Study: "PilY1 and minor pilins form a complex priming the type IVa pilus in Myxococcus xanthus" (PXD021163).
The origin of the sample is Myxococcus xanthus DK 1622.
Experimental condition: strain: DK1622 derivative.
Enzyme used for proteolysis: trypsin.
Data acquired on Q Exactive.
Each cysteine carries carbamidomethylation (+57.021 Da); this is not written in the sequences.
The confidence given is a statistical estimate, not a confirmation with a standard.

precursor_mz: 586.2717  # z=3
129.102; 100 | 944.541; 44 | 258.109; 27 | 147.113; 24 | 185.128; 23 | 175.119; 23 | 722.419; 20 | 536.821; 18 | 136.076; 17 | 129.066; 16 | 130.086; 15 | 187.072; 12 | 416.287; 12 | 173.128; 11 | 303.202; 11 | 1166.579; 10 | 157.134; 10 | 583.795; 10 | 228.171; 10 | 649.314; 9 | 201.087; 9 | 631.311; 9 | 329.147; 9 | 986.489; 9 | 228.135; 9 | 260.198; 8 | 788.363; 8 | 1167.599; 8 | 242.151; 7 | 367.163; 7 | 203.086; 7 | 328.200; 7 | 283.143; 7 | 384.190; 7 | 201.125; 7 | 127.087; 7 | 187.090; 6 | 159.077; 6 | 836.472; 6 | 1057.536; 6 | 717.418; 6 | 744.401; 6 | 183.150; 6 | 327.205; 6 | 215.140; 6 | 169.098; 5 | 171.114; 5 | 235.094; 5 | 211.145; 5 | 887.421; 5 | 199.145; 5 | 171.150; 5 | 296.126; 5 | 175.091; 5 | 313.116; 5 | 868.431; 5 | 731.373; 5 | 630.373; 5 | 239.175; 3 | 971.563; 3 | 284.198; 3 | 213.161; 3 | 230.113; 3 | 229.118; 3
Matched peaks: 147.113 is y1, 260.198 is y2, 722.419 is y6, 836.472 is y7, 1166.579 is y11, 583.795 is y11^2+, 649.314 is y12^2+, 129.066 is b2, 258.109 is b3, 329.147 is b4, 129.102 is y1-H2O, 130.086 is y1-NH3, 230.113 is a3
Shortlist: {"AGEAMMDGSANPHDILK": "99%"}
PTMs: none; Chemical formula: C72H117N21O26S2; Theoretical neutral mass: 1755.7920 Da; Matched intensity: 38%; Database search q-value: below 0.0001; Taxon: Myxococcus xanthus; Order not shown by the fragments: A1-G2, D7-A10, P12-I15
Probable co-eluting peptide: VKGGLSVDIGVK (2+), giving 228.171 is b2, 303.202 is y3, 416.287 is y4, 717.418 is y7, 944.541 is y10